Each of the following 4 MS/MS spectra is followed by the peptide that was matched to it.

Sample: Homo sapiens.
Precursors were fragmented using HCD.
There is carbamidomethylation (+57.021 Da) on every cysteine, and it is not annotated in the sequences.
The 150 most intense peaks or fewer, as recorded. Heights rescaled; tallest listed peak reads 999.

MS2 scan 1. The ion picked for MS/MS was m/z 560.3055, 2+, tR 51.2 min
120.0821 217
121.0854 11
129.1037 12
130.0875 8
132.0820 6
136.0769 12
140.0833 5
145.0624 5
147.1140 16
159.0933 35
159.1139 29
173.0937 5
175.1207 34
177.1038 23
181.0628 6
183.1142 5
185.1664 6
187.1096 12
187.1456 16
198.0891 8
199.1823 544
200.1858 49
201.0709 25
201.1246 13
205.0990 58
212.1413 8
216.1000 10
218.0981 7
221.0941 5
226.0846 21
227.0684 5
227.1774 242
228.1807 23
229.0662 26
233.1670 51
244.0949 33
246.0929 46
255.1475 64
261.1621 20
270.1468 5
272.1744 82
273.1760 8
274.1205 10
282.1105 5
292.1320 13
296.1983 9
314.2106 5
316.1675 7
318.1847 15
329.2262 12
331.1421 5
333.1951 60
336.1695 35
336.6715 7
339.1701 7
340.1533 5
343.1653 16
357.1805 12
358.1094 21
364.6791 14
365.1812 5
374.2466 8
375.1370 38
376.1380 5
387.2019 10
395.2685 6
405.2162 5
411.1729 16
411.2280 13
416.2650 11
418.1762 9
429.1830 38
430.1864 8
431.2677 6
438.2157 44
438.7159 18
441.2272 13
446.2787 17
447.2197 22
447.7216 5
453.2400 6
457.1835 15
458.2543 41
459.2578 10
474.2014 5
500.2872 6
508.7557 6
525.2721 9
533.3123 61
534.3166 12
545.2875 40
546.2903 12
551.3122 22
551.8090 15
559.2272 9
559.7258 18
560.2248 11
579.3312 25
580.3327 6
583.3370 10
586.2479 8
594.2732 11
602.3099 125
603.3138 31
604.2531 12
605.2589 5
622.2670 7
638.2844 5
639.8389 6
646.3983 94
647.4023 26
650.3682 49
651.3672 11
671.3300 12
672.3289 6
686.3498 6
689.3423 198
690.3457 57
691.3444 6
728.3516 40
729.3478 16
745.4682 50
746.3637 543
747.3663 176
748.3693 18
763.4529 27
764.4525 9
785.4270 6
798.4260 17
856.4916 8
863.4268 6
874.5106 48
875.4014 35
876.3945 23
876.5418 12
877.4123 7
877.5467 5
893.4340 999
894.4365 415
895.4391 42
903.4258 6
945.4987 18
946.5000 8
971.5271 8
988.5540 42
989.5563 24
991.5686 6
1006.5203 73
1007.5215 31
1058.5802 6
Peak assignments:
y1 +R	175.1207
y2 +P	272.1744
y3 +W	458.2543
y4 +S	545.2875
y5 +G	602.3099
y6 +S	689.3423
y7 +G	746.3637
y8 +F	893.4340
y8^2	447.2197
y9 +L	1006.5203
b2 +LL	227.1774
b3 +F	374.2466
b4 +G	431.2677
b9	945.4987
y2-NH3	255.1475
y3-NH3	441.2272
y6-H2O	671.3300
y6-H2O^2	336.1695
y7-H2O	728.3516
y7-H2O^2	364.6791
y8-H2O^2	438.2157
b5-H2O	500.2872
a2	199.1823
internal-GS	145.0624
internal-FG-CO	177.1038
internal-FG	205.0990
internal-LF-CO	233.1670
internal-LF	261.1621
internal-SW	274.1205
internal-FGS	292.1320
internal-LFG	318.1847
internal-GSW	331.1421
internal-LFGS	405.2162
internal-SGSW	418.1762
imm F	120.0821
imm W	159.0933
imm F iso1	121.0854
a2 iso1	200.1858
b2 iso1	228.1807
y2 iso1	273.1760
y6-H2O^2 iso1	336.6715
y7-H2O^2 iso1	365.1812
y8-H2O^2 iso1	438.7159
y8^2 iso1	447.7216
y3 iso1	459.2578
y4 iso1	546.2903
y5 iso1	603.3138
y6-H2O iso1	672.3289
y6 iso1	690.3457
y6 iso2	691.3444
y7 iso1	747.3663
y7 iso2	748.3693
y8 iso1	894.4365
y8 iso2	895.4391
b9 iso1	946.5000
y9 iso1	1007.5215
Likeliest peptide: LLFGSGSWPR
ID confidence: 0.99
Monoisotopic mass: 1118.5873 Da
Neutral mass: 1118.596 Da

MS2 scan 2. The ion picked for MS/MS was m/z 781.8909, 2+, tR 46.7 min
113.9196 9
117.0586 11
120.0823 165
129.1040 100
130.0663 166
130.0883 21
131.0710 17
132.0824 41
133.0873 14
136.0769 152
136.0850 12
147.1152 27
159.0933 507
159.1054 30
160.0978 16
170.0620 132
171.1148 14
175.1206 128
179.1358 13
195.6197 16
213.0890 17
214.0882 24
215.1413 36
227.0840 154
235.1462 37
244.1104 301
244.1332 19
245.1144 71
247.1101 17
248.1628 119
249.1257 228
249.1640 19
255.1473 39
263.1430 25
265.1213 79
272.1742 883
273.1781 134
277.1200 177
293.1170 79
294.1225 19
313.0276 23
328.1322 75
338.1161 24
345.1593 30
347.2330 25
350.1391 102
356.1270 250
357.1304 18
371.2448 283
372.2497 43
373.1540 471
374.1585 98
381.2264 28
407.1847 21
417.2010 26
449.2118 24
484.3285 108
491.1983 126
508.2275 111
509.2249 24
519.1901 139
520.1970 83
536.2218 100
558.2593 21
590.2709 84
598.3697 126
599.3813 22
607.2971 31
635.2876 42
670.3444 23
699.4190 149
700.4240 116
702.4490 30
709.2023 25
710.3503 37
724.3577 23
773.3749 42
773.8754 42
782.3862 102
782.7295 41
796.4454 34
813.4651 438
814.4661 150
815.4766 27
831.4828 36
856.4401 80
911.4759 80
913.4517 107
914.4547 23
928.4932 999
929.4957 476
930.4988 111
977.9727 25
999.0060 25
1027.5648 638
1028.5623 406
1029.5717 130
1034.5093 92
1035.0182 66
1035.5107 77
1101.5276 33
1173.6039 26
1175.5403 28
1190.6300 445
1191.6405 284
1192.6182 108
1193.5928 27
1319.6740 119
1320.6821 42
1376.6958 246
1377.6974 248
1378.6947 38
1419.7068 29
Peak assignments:
y1 +R	175.1206
y2 +P	272.1742
y3 +V	371.2448
y4 +L	484.3285
y5 +N	598.3697
y6 +T	699.4190
y7 +N	813.4651
y8 +D	928.4932
y9 +V	1027.5648
y10 +Y	1190.6300
y11 +E	1319.6740
y12 +G	1376.6958
b2 +WG	244.1104
b3 +E	373.1540
b4 +Y	536.2218
b5 +V	635.2876
y2-NH3	255.1473
y7-NH3	796.4454
y8-NH3	911.4759
y10-NH3	1173.6039
a3	345.1593
a4	508.2275
a5	607.2971
precursor-NH3^2	773.3749
internal-YV-CO	235.1462
internal-YV	263.1430
internal-EY-CO	265.1213
internal-EY	293.1170
internal-GEY	350.1391
imm Y	136.0769
imm W	159.0933
imm W iso1	160.0978
b2 iso1	245.1144
y2 iso1	273.1781
internal-EY iso1	294.1225
y3 iso1	372.2497
b3 iso1	374.1585
y6 iso1	700.4240
precursor-NH3^2 iso1	773.8754
y7 iso1	814.4661
y7 iso2	815.4766
y8 iso1	929.4957
y8 iso2	930.4988
y9 iso1	1028.5623
y9 iso2	1029.5717
y10 iso1	1191.6405
y11 iso1	1320.6821
y12 iso1	1377.6974
y12 iso2	1378.6947
Likeliest peptide: WGEYVDNTNLVPR
ID confidence: 0.99
Monoisotopic mass: 1561.7525 Da
Neutral mass: 1561.767 Da

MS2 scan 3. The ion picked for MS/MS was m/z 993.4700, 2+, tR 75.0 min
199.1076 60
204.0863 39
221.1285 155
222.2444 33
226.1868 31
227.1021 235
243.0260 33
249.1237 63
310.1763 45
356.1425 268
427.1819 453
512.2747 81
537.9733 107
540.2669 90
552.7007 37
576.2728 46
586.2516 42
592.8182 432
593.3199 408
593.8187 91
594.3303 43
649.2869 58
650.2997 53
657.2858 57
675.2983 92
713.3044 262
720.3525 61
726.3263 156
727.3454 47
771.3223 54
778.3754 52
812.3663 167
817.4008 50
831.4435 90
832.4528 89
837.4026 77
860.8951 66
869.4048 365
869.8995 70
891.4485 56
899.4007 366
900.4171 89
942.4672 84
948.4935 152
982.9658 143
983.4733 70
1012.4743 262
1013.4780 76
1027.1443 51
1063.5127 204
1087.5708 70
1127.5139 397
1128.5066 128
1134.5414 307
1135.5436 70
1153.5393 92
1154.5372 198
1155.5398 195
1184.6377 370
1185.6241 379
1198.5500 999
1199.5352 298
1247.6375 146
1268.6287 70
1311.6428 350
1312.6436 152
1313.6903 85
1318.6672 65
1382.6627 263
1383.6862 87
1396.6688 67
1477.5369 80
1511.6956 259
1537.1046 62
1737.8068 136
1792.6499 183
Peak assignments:
y5	713.3044
y6 +V	812.3663
y7 +S	899.4007
y8 +L	1012.4743
y9 +D	1127.5139
y10 +A	1198.5500
y11 +I	1311.6428
y12 +A	1382.6627
y13 +E	1511.6956
y15 +PE	1737.8068
y15^2	869.4048
b2 +TF	249.1237
b6	675.2983
y8-CH4SO	948.4935
y9-CH4SO	1063.5127
y11-CH4SO	1247.6375
y12-CH4SO	1318.6672
y15-CH4SO^2	837.4026
y15-NH3^2	860.8951
b5-H2O	586.2516
b6-H2O	657.2858
a2	221.1285
internal-PE-CO	199.1076
internal-PE	227.1021
internal-PEE	356.1425
internal-PEEA	427.1819
internal-PEEAI	540.2669
y15^2 iso1	869.8995
y8 iso1	1013.4780
y11 iso1	1312.6436
Likeliest peptide: TFPEEAIADLSVNM(+15.99)YNR
ID confidence: 0.99
Monoisotopic mass: 1984.9200 Da
Neutral mass: 1984.925 Da

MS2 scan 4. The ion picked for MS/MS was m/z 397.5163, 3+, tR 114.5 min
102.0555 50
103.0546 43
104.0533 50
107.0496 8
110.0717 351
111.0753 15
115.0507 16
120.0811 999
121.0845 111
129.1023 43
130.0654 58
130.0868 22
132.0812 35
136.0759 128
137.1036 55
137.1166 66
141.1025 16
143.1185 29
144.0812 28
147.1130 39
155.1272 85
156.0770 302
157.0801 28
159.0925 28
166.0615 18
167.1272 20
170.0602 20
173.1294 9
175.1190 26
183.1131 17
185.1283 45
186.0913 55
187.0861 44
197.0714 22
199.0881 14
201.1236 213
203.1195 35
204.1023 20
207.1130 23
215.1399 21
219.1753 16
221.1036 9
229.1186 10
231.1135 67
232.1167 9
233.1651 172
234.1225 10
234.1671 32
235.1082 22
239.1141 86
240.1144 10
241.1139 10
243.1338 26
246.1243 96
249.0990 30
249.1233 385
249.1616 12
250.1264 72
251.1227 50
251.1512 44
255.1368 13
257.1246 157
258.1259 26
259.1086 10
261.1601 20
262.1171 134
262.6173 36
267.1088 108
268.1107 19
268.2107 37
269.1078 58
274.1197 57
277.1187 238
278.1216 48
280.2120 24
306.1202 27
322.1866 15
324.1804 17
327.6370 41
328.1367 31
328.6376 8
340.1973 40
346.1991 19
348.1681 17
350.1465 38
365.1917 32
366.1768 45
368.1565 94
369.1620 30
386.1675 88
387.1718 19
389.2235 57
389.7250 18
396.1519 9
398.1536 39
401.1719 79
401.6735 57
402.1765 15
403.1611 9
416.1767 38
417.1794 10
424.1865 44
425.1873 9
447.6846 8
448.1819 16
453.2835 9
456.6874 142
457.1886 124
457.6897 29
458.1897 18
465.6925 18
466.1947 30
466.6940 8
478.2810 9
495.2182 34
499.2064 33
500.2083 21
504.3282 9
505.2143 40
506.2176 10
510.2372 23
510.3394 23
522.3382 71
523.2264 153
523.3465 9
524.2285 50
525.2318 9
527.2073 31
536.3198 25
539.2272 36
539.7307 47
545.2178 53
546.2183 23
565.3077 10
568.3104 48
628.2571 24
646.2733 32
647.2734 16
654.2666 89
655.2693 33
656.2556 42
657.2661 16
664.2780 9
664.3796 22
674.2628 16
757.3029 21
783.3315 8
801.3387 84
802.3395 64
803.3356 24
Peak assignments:
y1 +H	156.0770
y2 +T	257.1246
y3 +E	386.1675
y4 +H	523.2264
y4^2	262.1171
y5 +M	654.2666
y5^2	327.6370
y6 +F	801.3387
y6^2	401.1719
y7^2 +E	465.6925
y8^2 +F	539.2272
b2 +LF	261.1601
y2-H2O	239.1141
y3-H2O	368.1565
y4-H2O	505.2143
y6-H2O	783.3315
y7-H2O^2	456.6874
a2	233.1651
internal-MH-CO	241.1139
internal-HE-H2O	249.0990
internal-FE-CO	249.1233
internal-FE-H2O	259.1086
internal-HE	267.1088
internal-MH	269.1078
internal-FE	277.1187
internal-FMH	416.1767
internal-FEF	424.1865
internal-EFMH	545.2178
imm E	102.0555
imm M	104.0533
imm H	110.0717
imm F	120.0811
imm H iso1	111.0753
imm F iso1	121.0845
y1 iso1	157.0801
a2 iso1	234.1671
internal-FE-CO iso1	250.1264
y2 iso1	258.1259
y4^2 iso1	262.6173
internal-HE iso1	268.1107
internal-FE iso1	278.1216
y5^2 iso1	328.1367
y5^2 iso2	328.6376
y3-H2O iso1	369.1620
y3 iso1	387.1718
y6^2 iso1	401.6735
y6^2 iso2	402.1765
internal-FMH iso1	417.1794
internal-FEF iso1	425.1873
y7-H2O^2 iso1	457.1886
y7-H2O^2 iso2	457.6897
y7-H2O^2 iso3	458.1897
y4-H2O iso1	506.2176
y4 iso1	524.2285
y4 iso2	525.2318
y8^2 iso1	539.7307
internal-EFMH iso1	546.2183
y5 iso1	655.2693
y6 iso1	802.3395
y6 iso2	803.3356
Likeliest peptide: LFEFMHETH
ID confidence: 0.99
Monoisotopic mass: 1189.5226 Da
Neutral mass: 1189.527 Da